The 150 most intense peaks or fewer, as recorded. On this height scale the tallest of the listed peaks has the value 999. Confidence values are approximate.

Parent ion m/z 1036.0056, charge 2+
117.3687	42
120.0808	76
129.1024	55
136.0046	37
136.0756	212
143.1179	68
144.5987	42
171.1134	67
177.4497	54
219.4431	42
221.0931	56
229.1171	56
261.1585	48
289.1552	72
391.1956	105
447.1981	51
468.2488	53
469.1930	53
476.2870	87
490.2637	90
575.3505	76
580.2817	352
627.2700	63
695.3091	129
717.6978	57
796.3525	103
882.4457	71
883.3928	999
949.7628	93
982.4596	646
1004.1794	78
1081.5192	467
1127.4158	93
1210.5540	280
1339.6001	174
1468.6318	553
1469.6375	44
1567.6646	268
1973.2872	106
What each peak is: y5 at 580.2817; y6 +D at 695.3091; y7 +T at 796.3525; y8 +S at 883.3928; y9 +V at 982.4596; y10 +V at 1081.5192; y11 +E at 1210.5540; y12 +E at 1339.6001; y13 +E at 1468.6318; b2 +GI at 171.1134; a2 at 143.1179; int(GY) at 221.0931; int(VE) at 229.1171; Imm-F at 120.0808; Imm-Y at 136.0756; y13 M+1 at 1469.6375
Likeliest peptide: GILGYVEEEVVSTDFNGSR (very high)
Modifications: none
Formula: C90H139N23O33
Calculated monoisotopic mass: 2069.9906 Da
Bond coverage: 10 of 18
Protein: Glyceraldehyde-3-phosphate dehydrogenase (Gapdh3, Q7JY07)
Location: 270-288
Order not shown by the fragments: G1-I2, L3-V6, F15-R19

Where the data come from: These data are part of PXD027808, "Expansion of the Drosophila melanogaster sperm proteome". Taxon: Drosophila melanogaster. Proteomic analysis of sperm isolated from seminal vesicles of Drosophila melanogaster males to expand the sperm proteome. Sperm came from 7-day-old virgin and mated males, about 300 males pooled per replicate, with two biological replicates per condition planned. Sample details: strain: w1118; material: sperm from seminal vesicles; time: 7 days old; medium: cornmeal medium. The protease used was trypsin. Mass spectrometer used: Q Exactive.